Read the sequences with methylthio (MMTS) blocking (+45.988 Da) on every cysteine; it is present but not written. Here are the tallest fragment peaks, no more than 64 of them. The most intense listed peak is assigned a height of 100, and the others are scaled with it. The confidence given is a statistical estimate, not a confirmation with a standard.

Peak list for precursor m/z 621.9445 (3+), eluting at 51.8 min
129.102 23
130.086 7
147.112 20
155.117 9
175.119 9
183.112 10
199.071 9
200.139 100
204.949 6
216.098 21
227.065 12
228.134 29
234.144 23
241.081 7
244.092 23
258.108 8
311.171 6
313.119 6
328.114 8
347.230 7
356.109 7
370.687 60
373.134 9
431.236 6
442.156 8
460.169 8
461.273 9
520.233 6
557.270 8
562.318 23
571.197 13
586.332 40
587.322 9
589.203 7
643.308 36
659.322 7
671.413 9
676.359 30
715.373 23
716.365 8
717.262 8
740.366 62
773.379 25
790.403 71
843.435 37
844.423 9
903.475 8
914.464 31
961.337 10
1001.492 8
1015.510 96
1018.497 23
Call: NEDTEQEDINNTNLSK 99%
Modifications: none; Intensity explained: 37%; Species: Saccharomyces cerevisiae; Neutral mass: 1862.812 Da
Peaks accounted for:
y1-H2O 129.102
y1-NH3 130.086
y1 147.112
a2 216.098
b2-NH3 227.065
y2 234.144
b2 244.092
y3 347.230
internal-QED 373.134
b4-H2O 442.156
b4 460.169
y4 461.273
y5 562.318
b5-H2O 571.197
b5 589.203
y6 676.359
b6 717.262
y7-NH3 773.379
y7 790.403
y8 903.475
b8 961.337
y9-NH3 1001.492
y9 1018.497

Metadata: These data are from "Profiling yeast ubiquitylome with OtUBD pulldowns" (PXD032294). Organism: Saccharomyces cerevisiae. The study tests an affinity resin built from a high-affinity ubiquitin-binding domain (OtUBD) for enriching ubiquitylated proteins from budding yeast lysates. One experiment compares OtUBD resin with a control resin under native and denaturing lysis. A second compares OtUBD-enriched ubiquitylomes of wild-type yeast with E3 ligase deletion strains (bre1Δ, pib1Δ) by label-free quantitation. Sample conditions: material: whole cell lysate, affinity pulldown eluate; medium: YPD; time: mid-exponential phase. The peptides result from digestion with trypsin. Acquired on Q Exactive.